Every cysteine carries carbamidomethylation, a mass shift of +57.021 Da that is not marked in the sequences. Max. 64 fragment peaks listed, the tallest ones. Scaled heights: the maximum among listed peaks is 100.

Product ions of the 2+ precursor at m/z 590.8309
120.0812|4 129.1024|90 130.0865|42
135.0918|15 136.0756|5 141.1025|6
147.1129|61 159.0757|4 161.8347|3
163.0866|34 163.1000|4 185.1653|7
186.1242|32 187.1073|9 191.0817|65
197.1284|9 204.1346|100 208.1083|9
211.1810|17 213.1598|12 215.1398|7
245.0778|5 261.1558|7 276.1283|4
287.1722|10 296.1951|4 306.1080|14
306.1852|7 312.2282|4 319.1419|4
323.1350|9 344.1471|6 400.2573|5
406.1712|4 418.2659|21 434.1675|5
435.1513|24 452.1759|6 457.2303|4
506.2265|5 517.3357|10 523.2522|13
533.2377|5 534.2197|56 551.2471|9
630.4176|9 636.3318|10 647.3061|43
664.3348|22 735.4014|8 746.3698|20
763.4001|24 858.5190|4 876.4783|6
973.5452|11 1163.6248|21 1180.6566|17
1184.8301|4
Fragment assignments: 147.1129 = y1, 204.1346 = y2, 418.2659 = y4, 517.3357 = y5, 630.4176 = y6, 858.5190 = y8, 186.1242 = b2, 323.1350 = b3, 452.1759 = b4, 551.2471 = b5, 276.1283 = b5++, 664.3348 = b6, 763.4001 = b7, 876.4783 = b8, 129.1024 = y1-H2O, 130.0865 = y1-NH3, 187.1073 = y2-NH3, 287.1722 = y3-H2O, 400.2573 = y4-H2O, 306.1080 = b3-NH3, 434.1675 = b4-H2O, 435.1513 = b4-NH3, 533.2377 = b5-H2O, 534.2197 = b5-NH3, 647.3061 = b6-NH3, 746.3698 = b7-NH3, 523.2522 = a5, 636.3318 = a6, 735.4014 = a7, 1180.6566 = p, 159.0757 = internal-TG, 185.1653 = internal-VI-CO, 197.1284 = internal-LT-H2O, 213.1598 = internal-VI, 215.1398 = internal-LT, 312.2282 = internal-VIV
Likeliest peptide: KGDEVIVLTGK with a sodium ion in place of a proton (+21.982 Da) (unlocalised)
Match confidence: 0.90
Protein's organism: Cupriavidus necator

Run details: Source organism: Cupriavidus necator H16. Biotinylated promoter DNA on streptavidin magnetic beads pulled down proteins from French-press lysates. Eluates were separated by SDS-PAGE, then in-gel reduced, alkylated and trypsin-digested, and desalted on C18 StageTips. Analysis used a 50 cm C18 nanoLC column on a Q Exactive HF, DDA top10 HCD. Experimental condition: strain: Re2058/pCB113 (derived from H16); material: promoter pull-down eluate from crude protein extract; medium: mineral salts medium with canola oil and urea; treatment: promoter DNA pull-down. Protein cleavage by trypsin. Instrument used: Q Exactive HF. Peaks come from MaxQuant's processed lists, in which most multiply charged fragments are given as 1+.